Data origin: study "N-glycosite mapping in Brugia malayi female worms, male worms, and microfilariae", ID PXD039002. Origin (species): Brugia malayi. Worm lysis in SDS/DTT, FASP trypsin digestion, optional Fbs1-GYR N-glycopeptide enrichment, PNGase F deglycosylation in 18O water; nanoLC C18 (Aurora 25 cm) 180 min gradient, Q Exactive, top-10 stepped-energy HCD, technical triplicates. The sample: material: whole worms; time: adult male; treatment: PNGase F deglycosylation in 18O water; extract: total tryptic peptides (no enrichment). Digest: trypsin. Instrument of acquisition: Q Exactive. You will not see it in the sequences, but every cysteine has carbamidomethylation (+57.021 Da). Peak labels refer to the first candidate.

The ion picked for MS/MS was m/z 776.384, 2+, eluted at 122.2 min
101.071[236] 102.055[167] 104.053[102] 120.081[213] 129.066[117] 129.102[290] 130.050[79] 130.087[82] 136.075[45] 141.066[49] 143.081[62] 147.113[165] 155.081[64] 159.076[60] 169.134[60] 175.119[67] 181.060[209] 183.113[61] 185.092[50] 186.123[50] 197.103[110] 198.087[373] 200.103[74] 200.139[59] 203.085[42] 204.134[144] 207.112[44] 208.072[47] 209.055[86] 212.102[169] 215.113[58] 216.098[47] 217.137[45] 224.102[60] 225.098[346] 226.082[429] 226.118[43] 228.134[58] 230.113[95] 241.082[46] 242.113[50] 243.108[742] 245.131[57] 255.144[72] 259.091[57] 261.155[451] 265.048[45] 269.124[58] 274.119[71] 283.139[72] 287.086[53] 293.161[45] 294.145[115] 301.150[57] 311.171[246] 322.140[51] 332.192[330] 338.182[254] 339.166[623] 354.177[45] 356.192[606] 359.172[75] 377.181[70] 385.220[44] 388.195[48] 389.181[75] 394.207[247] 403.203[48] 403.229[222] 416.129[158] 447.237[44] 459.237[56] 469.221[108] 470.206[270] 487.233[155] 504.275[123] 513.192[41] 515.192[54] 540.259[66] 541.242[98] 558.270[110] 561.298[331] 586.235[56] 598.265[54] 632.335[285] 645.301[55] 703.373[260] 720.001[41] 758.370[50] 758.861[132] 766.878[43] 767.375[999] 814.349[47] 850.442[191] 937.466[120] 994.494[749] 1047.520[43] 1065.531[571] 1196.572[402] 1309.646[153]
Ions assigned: 147.113 y1 | 204.134 y2 | 261.155 y3 | 332.192 y4 | 403.229 y5 | 504.275 y6 | 561.298 y7 | 632.335 y8 | 703.373 y9 | 850.442 y10 | 937.466 y11 | 994.494 y12 | 1065.531 y13 | 1196.572 y14 | 1309.646 y15 | 243.108 b2 | 356.192 b3 | 487.233 b4 | 558.270 b5 | 129.102 y1-H2O | 130.087 y1-NH3 | 186.123 y2-H2O | 1047.520 y13-H2O | 225.098 b2-H2O | 226.082 b2-NH3 | 338.182 b3-H2O | 339.166 b3-NH3 | 469.221 b4-H2O | 470.206 b4-NH3 | 540.259 b5-H2O | 541.242 b5-NH3 | 598.265 b6-NH3 | 101.071 a1 | 215.113 a2 | 459.237 a4 | 767.375 precursor-H2O²⁺ | 129.066 int. AG | 141.066 int. GT-H2O | 143.081 int. AA | 159.076 int. GT | 198.087 int. AGS-H2O | 200.103 int. AAG | 200.139 int. NL-CO | 203.085 int. MA | 212.102 int. AGT-H2O | 216.098 int. AGS | 217.137 int. LM-CO | 228.134 int. NL | 230.113 int. AGT | 245.131 int. LM | 301.150 int. AAGT | 359.172 int. NLM | 377.181 int. SFAA | 104.053 imm(M) | 120.081 imm(F)
Assignment: QNLMAGSFAAGTAAGGK (99%)
Mods: none; Chemical formula: C65H106N20O22S; Monoisotopic mass: 1550.7511 Da; Share of listed intensity explained: 78%; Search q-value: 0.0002; Stretches of unproven order: Q1-N2